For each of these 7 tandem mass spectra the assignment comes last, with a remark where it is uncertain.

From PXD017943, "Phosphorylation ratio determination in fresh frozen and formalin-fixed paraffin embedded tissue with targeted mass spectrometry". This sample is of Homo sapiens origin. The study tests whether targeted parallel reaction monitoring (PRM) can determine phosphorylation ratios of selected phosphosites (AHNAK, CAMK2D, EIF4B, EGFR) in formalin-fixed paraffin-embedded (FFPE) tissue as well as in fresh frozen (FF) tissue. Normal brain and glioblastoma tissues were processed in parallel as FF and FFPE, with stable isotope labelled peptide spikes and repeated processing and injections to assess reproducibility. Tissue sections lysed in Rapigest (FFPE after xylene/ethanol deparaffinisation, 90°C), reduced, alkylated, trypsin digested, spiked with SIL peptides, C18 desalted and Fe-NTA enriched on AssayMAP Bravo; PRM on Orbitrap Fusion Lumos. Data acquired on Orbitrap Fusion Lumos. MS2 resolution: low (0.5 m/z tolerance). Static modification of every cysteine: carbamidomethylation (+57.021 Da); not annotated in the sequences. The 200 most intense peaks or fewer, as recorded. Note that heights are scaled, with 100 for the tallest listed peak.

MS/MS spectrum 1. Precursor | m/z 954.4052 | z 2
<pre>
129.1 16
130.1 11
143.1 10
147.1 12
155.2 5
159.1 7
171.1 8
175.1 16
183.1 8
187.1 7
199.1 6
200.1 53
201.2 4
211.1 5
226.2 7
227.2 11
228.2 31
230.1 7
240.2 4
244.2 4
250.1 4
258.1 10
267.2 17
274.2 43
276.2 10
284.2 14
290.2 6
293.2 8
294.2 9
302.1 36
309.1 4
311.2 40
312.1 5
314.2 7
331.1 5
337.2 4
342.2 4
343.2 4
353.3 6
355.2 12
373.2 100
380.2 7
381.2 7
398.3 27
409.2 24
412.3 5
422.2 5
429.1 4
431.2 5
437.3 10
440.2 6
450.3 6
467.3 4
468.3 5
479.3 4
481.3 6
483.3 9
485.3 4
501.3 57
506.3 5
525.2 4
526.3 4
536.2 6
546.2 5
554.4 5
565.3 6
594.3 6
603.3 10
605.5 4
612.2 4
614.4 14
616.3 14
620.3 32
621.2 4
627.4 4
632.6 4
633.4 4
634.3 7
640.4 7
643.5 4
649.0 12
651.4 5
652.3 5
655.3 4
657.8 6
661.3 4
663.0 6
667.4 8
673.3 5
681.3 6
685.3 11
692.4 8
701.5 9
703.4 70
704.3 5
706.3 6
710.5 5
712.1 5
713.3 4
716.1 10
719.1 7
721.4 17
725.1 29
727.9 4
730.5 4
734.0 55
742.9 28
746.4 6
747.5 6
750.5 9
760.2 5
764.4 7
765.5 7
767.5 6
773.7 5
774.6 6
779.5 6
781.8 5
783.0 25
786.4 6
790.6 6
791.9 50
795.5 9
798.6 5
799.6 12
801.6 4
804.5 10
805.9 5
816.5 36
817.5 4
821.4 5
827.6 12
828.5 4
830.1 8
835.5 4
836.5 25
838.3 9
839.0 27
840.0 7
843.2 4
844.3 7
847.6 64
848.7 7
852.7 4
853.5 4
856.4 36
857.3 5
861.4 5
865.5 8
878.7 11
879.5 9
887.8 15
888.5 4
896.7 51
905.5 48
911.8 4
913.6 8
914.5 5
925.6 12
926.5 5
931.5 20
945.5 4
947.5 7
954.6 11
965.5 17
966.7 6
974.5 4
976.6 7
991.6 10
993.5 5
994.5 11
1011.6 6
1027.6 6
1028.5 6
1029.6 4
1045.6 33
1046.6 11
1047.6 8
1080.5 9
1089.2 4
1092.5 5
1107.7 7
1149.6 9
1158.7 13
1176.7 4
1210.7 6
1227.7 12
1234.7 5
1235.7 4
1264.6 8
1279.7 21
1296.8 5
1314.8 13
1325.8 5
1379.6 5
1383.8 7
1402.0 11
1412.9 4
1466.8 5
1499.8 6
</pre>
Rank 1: NLT[+79.9663]SSS[+79.9663]LNDISDKPEK (0.85); NLT[+79.9663]SS[+79.9663]SLNDISDKPEK (0.10)
The doubt is over which residue is modified.
Ion assignments, taking the likeliest candidate: 129.1 [y1-H2O], 147.1 [y1], 200.1 [a2], 211.1 [b2-NH3], 228.2 [b2], 276.2 [y2], 311.2 [b3-H3PO4], 373.2 [y3], 398.3 [b4-H3PO4], 409.2 [b3], 468.3 [a4], 483.3 [y4-H2O], 485.3 [b5-H3PO4], 501.3 [y4], 565.3 [b5-H2O], 614.4 [y11-H3PO4++], 616.3 [y5], 652.3 [b6-H3PO4], 701.5 [y13-H3PO4++], 703.4 [y6], 704.3 [y6 M+1], 750.5 [y13++], 791.9 [y14-H3PO4++], 799.6 [y7-NH3], 816.5 [y7], 817.5 [y7 M+1], 905.5 [precursor-H3PO4++], 931.5 [y8], 994.5 [b9-H3PO4], 1027.6 [y9-H2O], 1045.6 [y9], 1046.6 [y9 M+1], 1158.7 [y10], 1227.7 [y11-H3PO4], 1314.8 [y12-H3PO4]

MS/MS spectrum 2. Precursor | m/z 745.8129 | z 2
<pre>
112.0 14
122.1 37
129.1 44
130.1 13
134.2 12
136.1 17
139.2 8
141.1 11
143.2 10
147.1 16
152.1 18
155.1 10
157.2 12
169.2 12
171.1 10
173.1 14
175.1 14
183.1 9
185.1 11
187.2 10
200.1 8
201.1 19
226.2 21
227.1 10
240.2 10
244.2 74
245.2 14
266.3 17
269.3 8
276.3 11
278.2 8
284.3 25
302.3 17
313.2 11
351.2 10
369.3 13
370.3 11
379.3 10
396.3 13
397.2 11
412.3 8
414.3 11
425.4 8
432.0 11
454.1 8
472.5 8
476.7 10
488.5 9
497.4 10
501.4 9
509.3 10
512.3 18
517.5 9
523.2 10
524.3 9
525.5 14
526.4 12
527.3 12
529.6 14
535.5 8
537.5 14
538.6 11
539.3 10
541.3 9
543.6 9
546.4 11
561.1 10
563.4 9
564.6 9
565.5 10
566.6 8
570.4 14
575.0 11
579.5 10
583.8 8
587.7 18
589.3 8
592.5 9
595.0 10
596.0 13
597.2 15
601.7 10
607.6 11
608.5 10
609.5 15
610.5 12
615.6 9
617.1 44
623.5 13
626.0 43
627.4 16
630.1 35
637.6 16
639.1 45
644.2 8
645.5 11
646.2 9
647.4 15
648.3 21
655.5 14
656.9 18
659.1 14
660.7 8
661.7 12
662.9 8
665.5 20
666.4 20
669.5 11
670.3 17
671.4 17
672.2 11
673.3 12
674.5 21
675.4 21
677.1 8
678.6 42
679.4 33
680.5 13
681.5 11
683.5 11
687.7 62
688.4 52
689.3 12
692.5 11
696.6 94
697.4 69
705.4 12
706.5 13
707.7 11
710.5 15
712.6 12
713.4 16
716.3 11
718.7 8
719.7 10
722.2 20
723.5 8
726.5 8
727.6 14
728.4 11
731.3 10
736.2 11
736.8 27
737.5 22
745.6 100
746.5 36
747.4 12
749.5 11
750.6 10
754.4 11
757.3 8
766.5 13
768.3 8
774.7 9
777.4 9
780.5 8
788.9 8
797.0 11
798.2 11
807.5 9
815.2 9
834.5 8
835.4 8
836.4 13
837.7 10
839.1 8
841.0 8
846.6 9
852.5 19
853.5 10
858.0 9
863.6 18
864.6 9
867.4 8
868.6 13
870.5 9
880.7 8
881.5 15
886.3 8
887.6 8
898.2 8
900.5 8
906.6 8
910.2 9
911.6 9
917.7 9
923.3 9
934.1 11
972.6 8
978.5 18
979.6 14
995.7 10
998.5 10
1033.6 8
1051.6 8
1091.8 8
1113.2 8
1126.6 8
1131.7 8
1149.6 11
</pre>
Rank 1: EATLGS[+79.9663]PKDTS[+79.9663]PK (0.98)
Ion assignments: 129.1 [y1-H2O], 147.1 [y1], 173.1 [a2], 183.1 [b2-H2O], 201.1 [b2], 244.2 [y2], 313.2 [y3-H3PO4], 414.3 [y4-H3PO4], 512.3 [y4], 541.3 [b6-H3PO4], 627.4 [y5], 639.1 [b6], 696.6 [precursor-H3PO4++], 736.8 [precursor-H2O++], 754.4 [y7-H3PO4], 766.5 [b8-H3PO4], 852.5 [y7], 853.5 [y7 M+1], 881.5 [b9-H3PO4], 978.5 [y9-H3PO4], 979.6 [y9-H3PO4 M+1], 1149.6 [b11-H3PO4]

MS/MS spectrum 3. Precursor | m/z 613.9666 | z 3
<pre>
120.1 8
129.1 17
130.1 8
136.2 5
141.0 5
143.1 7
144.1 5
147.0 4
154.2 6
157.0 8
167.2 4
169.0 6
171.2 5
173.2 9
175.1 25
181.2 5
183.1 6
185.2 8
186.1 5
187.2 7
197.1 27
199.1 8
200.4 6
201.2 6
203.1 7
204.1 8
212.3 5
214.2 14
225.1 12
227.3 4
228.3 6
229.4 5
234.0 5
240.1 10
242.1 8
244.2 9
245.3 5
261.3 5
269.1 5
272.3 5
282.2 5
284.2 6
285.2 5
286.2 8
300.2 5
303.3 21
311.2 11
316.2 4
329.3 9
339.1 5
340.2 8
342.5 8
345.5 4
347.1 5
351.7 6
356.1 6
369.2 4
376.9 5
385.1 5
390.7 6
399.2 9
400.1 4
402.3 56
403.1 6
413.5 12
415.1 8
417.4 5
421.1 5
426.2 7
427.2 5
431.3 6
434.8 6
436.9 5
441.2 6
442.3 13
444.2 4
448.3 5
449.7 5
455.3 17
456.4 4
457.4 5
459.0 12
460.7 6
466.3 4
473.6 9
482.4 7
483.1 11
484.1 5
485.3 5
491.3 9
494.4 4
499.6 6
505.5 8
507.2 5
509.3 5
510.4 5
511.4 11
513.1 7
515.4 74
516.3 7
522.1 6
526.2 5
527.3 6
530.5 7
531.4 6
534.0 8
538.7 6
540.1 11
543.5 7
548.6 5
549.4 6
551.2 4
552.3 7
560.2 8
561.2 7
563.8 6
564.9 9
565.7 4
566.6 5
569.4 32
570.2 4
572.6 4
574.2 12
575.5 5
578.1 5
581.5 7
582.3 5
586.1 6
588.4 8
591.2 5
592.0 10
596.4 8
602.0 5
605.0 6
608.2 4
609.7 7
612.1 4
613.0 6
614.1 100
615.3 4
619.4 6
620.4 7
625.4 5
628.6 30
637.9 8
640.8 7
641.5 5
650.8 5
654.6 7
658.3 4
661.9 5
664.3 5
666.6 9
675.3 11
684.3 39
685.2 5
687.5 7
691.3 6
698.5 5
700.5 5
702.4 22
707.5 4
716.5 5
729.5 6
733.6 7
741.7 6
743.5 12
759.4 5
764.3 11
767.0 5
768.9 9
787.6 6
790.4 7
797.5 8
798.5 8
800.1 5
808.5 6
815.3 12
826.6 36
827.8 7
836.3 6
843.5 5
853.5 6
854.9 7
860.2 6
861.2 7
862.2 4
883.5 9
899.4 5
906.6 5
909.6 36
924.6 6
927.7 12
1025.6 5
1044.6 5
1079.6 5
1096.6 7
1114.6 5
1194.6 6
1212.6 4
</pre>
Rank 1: QIDSGSNLTT[+79.9663]DLIVQR (0.95)
Ion assignments: 175.1 [y1], 214.2 [a2], 242.1 [b2], 286.2 [y2-NH3], 303.3 [y2], 329.3 [a3], 340.2 [b3-NH3], 402.3 [y3], 403.1 [y3 M+1], 426.2 [b4-H2O], 444.2 [b4], 459.0 [b9++], 515.4 [y4], 516.3 [y4 M+1], 549.4 [b10++], 581.5 [precursor-H3PO4+++], 588.4 [b6], 628.6 [y5], 684.3 [b7-H2O], 685.2 [b7-H2O M+1], 702.4 [b7], 743.5 [y6], 826.6 [y7-H3PO4], 924.6 [y7], 1025.6 [y8], 1114.6 [b11-H3PO4]

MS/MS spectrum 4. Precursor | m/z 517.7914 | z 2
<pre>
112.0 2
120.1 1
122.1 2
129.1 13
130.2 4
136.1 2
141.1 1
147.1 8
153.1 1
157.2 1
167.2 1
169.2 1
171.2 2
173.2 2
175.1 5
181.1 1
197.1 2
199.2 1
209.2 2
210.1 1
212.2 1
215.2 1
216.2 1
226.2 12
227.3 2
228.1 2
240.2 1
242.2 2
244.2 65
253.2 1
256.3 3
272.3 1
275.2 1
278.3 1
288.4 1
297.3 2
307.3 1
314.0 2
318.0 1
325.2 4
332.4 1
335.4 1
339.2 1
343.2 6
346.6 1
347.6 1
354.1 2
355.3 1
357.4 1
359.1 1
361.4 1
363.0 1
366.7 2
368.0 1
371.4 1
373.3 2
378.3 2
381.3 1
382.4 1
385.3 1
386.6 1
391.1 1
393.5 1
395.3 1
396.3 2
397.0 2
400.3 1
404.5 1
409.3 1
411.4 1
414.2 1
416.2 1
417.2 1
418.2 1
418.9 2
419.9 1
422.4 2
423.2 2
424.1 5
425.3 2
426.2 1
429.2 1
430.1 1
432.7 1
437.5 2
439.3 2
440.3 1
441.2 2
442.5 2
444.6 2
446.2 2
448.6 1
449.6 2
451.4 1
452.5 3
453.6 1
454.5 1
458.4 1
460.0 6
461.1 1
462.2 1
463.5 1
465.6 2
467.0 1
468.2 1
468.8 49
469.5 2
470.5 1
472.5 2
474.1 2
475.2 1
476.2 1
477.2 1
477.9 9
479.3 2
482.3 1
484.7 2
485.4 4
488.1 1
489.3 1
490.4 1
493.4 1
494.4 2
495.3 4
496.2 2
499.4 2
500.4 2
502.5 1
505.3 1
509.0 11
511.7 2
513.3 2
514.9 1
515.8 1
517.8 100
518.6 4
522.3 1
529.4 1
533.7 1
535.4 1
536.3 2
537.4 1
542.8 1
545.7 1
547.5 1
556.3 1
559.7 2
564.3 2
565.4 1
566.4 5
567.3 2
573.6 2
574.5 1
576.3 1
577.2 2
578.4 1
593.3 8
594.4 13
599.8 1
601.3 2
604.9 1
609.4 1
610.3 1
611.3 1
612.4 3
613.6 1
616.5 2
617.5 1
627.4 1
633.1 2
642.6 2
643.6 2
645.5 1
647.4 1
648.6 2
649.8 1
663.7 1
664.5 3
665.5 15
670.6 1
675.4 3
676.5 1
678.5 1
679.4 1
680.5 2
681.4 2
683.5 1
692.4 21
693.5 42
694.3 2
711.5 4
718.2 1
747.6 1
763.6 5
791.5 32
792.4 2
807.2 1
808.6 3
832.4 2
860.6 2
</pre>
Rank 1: RVS[+79.9663]VAVVPK (0.99)
Ion assignments: 129.1 [a1 or y1-H2O], 147.1 [y1], 226.2 [y2-H2O], 244.2 [y2], 256.3 [b2], 343.2 [y3], 468.8 [precursor-H3PO4++], 495.3 [b5-H3PO4], 509.0 [precursor-H2O++], 513.3 [y5], 522.3 [b4], 593.3 [b5], 594.4 [b6-H3PO4], 612.4 [y6], 675.4 [b6-NH3], 676.5 [b6-NH3 M+1], 692.4 [b6], 693.5 [b7-H3PO4], 694.3 [b7-H3PO4 M+1], 791.5 [b7], 792.4 [b7 M+1]

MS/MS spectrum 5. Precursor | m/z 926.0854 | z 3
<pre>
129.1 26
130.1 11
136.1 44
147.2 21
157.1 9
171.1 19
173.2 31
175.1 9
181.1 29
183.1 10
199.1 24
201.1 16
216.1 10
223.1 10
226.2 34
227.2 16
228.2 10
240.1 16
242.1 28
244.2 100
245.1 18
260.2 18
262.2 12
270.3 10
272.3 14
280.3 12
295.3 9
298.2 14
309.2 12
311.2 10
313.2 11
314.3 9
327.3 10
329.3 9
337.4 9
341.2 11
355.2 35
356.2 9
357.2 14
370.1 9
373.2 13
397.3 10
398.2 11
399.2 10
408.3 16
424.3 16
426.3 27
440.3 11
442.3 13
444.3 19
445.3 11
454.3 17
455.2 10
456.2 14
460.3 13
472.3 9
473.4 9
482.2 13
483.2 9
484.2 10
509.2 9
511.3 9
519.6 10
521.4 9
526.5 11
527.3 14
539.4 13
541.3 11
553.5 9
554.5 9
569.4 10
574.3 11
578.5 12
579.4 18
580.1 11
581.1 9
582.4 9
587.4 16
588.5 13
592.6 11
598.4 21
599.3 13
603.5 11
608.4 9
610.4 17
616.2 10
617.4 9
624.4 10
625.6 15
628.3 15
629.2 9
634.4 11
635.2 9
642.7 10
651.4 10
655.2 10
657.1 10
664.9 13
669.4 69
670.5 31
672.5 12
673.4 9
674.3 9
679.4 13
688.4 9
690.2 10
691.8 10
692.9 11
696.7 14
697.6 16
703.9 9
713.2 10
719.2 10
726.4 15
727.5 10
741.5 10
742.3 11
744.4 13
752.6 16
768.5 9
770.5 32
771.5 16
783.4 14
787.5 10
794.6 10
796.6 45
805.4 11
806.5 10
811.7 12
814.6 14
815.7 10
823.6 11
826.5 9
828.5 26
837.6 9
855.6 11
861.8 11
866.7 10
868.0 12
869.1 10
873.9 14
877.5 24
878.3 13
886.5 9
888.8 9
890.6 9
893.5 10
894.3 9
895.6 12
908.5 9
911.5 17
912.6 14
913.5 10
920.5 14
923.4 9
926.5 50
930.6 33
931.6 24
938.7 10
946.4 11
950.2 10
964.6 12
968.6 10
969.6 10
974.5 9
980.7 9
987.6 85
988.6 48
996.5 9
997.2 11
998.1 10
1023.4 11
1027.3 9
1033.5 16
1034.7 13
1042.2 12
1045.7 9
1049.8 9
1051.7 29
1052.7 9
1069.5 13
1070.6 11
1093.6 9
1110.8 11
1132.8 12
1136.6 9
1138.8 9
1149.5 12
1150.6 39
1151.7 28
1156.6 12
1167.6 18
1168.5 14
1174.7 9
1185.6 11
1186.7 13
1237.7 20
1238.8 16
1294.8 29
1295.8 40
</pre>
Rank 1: TASISSSPS[+79.9663]EGTPTVGSYGCTPQSLPK (0.35); TASISSSPSEGT[+79.9663]PTVGSYGCTPQSLPK (0.35); TASISSS[+79.9663]PSEGTPTVGSYGCTPQSLPK (0.25)
The doubt is over which residue is modified.
Ion assignments, taking the likeliest candidate: 136.1 [Y immonium], 147.2 [y1], 173.2 [b2], 226.2 [y2-H2O], 244.2 [y2], 260.2 [b3], 355.2 [b4-H2O], 356.2 [b4-H2O M+1], 373.2 [b4], 442.3 [b5-H2O], 444.3 [y4], 460.3 [b5], 634.4 [b7], 669.4 [y6], 670.5 [y6 M+1], 697.6 [y13++], 770.5 [y7], 771.5 [y7 M+1], 796.6 [y15++], 895.6 [b18++], 930.6 [y8], 931.6 [y8 M+1], 987.6 [y9], 988.6 [y9 M+1], 1150.6 [y10], 1151.7 [y10 M+1], 1185.6 [b12], 1237.7 [y11], 1238.8 [y11 M+1], 1294.8 [y12]

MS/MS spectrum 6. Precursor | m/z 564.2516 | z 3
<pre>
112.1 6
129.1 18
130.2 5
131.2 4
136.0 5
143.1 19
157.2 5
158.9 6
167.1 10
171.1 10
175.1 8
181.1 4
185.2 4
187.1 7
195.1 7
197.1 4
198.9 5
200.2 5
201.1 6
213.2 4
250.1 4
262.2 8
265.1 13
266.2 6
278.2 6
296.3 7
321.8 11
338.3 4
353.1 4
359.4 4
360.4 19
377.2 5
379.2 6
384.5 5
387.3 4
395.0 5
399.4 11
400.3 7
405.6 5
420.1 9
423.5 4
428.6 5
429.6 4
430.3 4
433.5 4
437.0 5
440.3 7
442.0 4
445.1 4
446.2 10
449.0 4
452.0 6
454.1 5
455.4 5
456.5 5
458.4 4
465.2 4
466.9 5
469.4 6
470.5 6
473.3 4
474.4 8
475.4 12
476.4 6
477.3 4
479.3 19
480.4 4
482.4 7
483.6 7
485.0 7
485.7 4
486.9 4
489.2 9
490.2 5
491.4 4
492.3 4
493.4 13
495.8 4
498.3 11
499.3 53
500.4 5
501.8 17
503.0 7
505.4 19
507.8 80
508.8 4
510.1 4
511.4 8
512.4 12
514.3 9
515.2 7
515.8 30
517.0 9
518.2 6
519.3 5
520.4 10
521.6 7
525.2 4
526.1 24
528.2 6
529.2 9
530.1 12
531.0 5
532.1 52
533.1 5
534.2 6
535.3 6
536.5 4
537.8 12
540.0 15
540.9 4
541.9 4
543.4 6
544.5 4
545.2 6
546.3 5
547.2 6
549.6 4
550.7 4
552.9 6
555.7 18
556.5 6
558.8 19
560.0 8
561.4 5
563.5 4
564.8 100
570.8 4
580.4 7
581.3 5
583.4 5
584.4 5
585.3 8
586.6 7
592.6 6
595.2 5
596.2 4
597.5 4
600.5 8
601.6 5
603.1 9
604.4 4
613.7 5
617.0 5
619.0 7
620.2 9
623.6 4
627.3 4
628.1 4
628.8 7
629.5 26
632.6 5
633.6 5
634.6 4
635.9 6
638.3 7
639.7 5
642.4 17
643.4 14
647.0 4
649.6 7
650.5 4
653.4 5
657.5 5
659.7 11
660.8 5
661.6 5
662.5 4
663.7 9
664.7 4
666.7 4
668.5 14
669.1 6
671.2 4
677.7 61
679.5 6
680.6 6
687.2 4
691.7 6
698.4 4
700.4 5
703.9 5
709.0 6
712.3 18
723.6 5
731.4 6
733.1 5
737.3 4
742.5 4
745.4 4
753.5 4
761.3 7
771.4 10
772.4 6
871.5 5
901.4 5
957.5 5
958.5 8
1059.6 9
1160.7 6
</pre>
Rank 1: AVPS[+79.9663]PTTGEEGSVHSR (0.80); AVPSPT[+79.9663]TGEEGSVHSR (0.10); AVPSPTT[+79.9663]GEEGSVHSR (0.05)
The doubt is over which residue is modified.
Ion assignments, taking the likeliest candidate: 143.1 [a2], 171.1 [b2], 175.1 [y1], 262.2 [y2], 321.8 [y6++], 399.4 [y3], 479.3 [y9++], 498.3 [y4], 507.8 [y14+++], 514.3 [b5-H2O], 530.1 [y10++], 532.1 [precursor-H3PO4+++], 580.4 [y11++], 585.3 [y5], 628.8 [y12++], 642.4 [y6], 771.4 [y7], 772.4 [y7 M+1], 957.5 [y9]

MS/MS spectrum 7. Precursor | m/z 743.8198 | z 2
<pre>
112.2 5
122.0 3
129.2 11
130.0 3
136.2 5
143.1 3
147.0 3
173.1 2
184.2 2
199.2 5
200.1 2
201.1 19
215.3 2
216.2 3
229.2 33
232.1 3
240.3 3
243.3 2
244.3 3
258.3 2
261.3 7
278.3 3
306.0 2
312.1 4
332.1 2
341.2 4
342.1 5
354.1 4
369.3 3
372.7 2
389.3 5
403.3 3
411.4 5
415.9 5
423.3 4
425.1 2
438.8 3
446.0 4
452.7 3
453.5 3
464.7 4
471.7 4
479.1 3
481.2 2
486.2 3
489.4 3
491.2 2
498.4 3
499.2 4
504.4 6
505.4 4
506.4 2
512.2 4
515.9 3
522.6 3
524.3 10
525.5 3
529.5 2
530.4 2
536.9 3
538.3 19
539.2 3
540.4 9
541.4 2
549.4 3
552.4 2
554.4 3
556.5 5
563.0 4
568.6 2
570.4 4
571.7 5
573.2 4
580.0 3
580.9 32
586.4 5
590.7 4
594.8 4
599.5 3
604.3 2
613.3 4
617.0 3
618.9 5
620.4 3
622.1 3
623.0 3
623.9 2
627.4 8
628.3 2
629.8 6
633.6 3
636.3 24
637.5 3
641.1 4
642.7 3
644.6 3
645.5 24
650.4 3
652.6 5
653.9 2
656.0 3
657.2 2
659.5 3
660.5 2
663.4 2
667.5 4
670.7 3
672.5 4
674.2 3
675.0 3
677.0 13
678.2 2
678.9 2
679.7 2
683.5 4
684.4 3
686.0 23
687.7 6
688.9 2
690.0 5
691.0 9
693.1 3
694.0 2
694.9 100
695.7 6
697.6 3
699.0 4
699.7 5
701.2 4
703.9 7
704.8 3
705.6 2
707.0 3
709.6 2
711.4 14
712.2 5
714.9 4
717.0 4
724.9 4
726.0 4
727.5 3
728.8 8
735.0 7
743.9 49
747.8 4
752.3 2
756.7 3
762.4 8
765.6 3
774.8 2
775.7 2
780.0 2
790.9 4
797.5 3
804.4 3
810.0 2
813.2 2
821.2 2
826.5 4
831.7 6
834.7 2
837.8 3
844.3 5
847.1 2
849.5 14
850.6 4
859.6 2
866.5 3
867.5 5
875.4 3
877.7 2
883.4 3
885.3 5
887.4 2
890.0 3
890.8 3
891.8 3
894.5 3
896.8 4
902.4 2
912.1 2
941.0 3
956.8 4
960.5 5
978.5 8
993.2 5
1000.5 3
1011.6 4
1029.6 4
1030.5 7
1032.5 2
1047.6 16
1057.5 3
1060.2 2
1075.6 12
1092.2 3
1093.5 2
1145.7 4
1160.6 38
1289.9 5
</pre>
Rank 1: VELS[+79.9663]ESEEDKGGK (0.98)
Ion assignments: 129.2 [y1-H2O], 201.1 [a2], 229.2 [b2], 261.3 [y3], 389.3 [y4], 411.4 [b4-H3PO4], 491.2 [b4-H2O], 524.3 [y10-H3PO4++], 540.4 [b5-H3PO4], 541.4 [b5-H3PO4 M+1], 580.9 [y11-H3PO4++], 627.4 [b6-H3PO4], 628.3 [b6-H3PO4 M+1], 645.5 [y12-H3PO4++], 694.9 [precursor-H3PO4++], 762.4 [y7], 849.5 [y8], 850.6 [y8 M+1], 978.5 [y9], 1000.5 [b9-H3PO4], 1047.6 [y10-H3PO4], 1160.6 [y11-H3PO4]